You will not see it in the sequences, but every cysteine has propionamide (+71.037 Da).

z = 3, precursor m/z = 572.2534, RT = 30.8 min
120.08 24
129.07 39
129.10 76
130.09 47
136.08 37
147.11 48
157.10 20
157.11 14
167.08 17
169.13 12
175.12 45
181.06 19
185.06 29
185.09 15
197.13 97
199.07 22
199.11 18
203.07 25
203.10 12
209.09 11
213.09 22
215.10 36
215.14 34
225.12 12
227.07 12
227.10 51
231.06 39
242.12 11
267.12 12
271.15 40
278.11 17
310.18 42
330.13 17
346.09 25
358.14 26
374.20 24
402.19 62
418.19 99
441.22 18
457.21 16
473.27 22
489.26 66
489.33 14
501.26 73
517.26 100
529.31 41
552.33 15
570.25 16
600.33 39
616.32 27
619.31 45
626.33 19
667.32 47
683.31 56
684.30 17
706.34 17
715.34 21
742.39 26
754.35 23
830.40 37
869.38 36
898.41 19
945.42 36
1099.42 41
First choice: RNM(+15.99)VVDDDSPEMYK
Confidence: highly likely
Alternative assignments: RNMVVDDDSPEM(+15.99)YK, less likely
Monoisotopic mass: 1713.7338 Da | Error: +2.6 ppm | Protein match: Nexilin (NEXN, Q0ZGT2) | Taxon: Homo sapiens | Order taken from the database: R1-N2
Fragment ions for the first candidate: [(129.10, "y1-18"), (130.09, "y1-17"), (136.08, "Imm-Y"), (147.11, "y1"), (271.15, "b2"), (310.18, "y2"), (330.13, "internal VDD"), (346.09, "internal DDD"), (358.14, "internal PEM"), (418.19, "b3"), (441.22, "y3"), (489.26, "a4"), (517.26, "b4"), (552.33, "b5-64"), (570.25, "y4"), (616.32, "b5"), (667.32, "y5"), (754.35, "y6"), (869.38, "y7"), (1099.42, "y9")]

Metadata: In terms of species, the sample is from Homo sapiens. Experimental condition: material: primary hepatic stellate cells; treatment: vehicle (PBS); time: 2 h; extract: anti-His tag co-immunoprecipitation. Protein digestion was performed with trypsin. The fragmentation method was HCD, and the measurements were made on Orbitrap Fusion.